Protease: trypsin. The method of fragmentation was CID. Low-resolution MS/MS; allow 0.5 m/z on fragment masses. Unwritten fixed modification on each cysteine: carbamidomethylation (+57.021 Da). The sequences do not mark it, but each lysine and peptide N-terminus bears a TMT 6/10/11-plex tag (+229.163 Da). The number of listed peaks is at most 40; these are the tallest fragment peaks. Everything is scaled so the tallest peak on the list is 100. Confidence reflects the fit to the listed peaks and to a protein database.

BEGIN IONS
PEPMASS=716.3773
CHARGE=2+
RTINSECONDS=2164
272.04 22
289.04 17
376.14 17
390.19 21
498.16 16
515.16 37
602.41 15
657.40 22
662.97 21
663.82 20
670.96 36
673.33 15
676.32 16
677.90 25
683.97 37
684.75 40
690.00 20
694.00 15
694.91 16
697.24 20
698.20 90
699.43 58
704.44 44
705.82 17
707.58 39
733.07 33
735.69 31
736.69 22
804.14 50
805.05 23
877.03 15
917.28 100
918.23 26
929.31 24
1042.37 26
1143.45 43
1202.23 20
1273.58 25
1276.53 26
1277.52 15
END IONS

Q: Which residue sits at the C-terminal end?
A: R, arginine.

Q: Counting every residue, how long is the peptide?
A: Residues: 10.

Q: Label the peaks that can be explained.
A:
m/z 289.04: y2
m/z 515.16: y4
m/z 929.31: y8
m/z 1042.37: y9
m/z 390.19: b1
m/z 733.07: b4
m/z 804.14: b5
m/z 917.28: b6
m/z 1143.45: b8
m/z 272.04: y2-NH3
m/z 498.16: y4-NH3
m/z 707.58: precursor-H2O++
m/z 805.05: b5 iso1
m/z 918.23: b6 iso1

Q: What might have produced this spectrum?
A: CLTEALPENR
Certainty: 99%

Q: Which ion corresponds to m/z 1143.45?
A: That peak, m/z 1143.45, is b8: the first 8 residues (CLTEALPE), charge 1+.

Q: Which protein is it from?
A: Kinetochore-associated protein 1 (KNTC1, P50748), residues 390 to 399.

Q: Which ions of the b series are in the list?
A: b1, b4, b5, b6 and b8.

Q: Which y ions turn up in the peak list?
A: y2, y4, y8 and y9.